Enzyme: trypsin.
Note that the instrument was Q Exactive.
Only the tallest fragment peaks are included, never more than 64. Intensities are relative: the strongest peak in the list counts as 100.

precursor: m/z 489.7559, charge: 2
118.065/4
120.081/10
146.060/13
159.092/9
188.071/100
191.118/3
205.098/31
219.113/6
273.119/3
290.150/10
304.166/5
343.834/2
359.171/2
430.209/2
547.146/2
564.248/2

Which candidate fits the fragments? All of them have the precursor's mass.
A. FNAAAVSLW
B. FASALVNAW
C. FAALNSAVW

Answer C: FAALNSAVW. Match counts for b and y ions: 1 for A, 2 for B and 4 for C.

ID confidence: 99%
Fragment matches: 120.08 = Imm-F; 159.09 = Imm-W; 191.12 = a2; 205.10 = y1; 219.11 = b2; 273.12 = internal-NSA; 290.15 = b3; 304.17 = y2